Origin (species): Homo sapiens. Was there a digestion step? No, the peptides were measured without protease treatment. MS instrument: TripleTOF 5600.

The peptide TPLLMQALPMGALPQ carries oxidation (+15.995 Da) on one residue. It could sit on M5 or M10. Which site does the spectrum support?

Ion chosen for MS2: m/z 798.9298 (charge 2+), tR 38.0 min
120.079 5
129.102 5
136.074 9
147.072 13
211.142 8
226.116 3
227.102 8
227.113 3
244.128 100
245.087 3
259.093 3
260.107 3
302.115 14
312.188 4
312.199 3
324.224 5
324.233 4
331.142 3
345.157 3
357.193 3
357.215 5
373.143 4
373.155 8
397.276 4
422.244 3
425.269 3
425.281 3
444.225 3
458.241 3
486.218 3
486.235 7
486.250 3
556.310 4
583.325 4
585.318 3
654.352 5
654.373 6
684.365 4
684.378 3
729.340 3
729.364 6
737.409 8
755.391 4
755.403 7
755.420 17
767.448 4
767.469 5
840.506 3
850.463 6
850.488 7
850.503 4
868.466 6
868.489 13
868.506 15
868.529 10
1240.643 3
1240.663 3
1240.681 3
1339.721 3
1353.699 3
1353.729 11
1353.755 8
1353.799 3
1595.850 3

M10 carries the modification: TPLLMQALPM(+15.99)GALPQ. It is M10, and not M5, that fits y7 at 729.364, b7 at 755.420 and b8 at 868.489.

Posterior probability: 99%
Peak identities: 147.072 -> y1, 211.142 -> PL internal, 226.116 -> y2-H2O, 227.102 -> y2-NH3, 244.128 -> y2, 260.107 -> MQ internal, 302.115 -> PM(+15.99)G internal, 312.188 -> b3, 324.224 -> PLL internal, 331.142 -> MQA internal, 357.215 -> y3, 373.155 -> PM(+15.99)GA internal, 397.276 -> a4, 425.281 -> b4, 444.225 -> LMQA internal, 486.235 -> PM(+15.99)GAL internal, 556.310 -> b5, 583.325 -> PLLMQ internal, 654.373 -> PLLMQA internal, 684.378 -> b6, 729.364 -> y7, 737.409 -> b7-H2O, 755.420 -> b7, 840.506 -> a8, 850.488 -> b8-H2O, 868.489 -> b8, 1240.643 -> b12, 1353.729 -> b13